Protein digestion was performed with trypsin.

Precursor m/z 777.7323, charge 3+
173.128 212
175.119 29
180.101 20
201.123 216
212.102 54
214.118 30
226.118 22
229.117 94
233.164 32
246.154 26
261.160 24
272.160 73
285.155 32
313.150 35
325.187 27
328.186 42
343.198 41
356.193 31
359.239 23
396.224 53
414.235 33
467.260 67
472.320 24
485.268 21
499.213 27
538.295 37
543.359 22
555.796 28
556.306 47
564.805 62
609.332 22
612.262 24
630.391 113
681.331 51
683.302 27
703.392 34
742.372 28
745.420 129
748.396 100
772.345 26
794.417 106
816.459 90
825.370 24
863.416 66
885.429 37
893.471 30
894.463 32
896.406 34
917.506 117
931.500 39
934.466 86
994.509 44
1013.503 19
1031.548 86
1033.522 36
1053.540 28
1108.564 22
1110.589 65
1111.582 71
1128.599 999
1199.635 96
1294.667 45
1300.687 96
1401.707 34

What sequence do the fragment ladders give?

A neutral mass of 2330.175 Da follows from the precursor at m/z 777.7323 with charge 3+.

The y series is read from the C-terminus and starts from water plus a proton (19.018):
y1 175.119: +156.101 = R
y2 246.154: +71.035 = A
y3 359.239: +113.085 = L/I
y4 472.320: +113.081 = L/I
y5 543.359: +71.039 = A
y6 630.391: +87.032 = S
y7 745.420: +115.029 = D
y8 816.459: +71.039 = A
y9 917.506: +101.047 = T
y10 1031.548: +114.042 = N
y11 1128.599: +97.051 = P
y12 1199.635: +71.036 = A
y13 1300.687: +101.052 = T
Gap between the last y ion and the whole peptide (MH+): 1030.50 = a gap that this step does not resolve

b series, N-terminal residue first, counted from a proton (1.007):
b2 201.123: +200.116 = a gap that could be L/I + S, or T + V
b3 272.160: +71.037 = A
b4 343.198: +71.038 = A
b5 414.235: +71.037 = A
b6 485.268: +71.033 = A
b7 556.306: +71.038 = A
b? 742.372: +186.066 = a gap that could be W, or A + D, or E + G

Across the two ladders, b 742.372 to the complement of y 1300.687: 289.13 = a gap that this step does not resolve

From these steps alone: <200.116>AAAAA<186.066><289.13>TAPNTADSALLAR. Each L may be isoleucine.

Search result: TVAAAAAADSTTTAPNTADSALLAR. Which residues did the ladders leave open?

200.116 = TV (calculated 200.116)
186.066 = AD (calculated 186.064)
289.13 = STT (calculated 289.127)
Peptide mass: 2330.171 Da (calculated).

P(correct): 0.99
Identified fragments: 1128.599 [y11], 201.123 [b2], 173.128 [a2], 745.420 [y7], 917.506 [y9], 630.391 [y6], 1199.635 [y12], 1300.687 [y13], 816.459 [y8], 1031.548 [y10], 272.160 [b3], 1111.582 [y11-NH3], 467.260 [b6-H2O], 1110.589 [y11-H2O], 564.805 [y11++], 212.102 [internal PN], 396.224 [b5-H2O], 556.306 [b7], 343.198 [b4], 538.295 [b7-H2O], 313.150 [internal PNT], 414.235 [b5], 285.155 [internal AAAA], 214.118 [internal AAA], 175.119 [y1], 742.372 [b9], 555.796 [y11-H2O++], 499.213 [internal PNTAD], 325.187 [b4-H2O], 246.154 [y2], 472.320 [y4], 359.239 [y3], 609.332 [b8-H2O], 543.359 [y5], 485.268 [b6]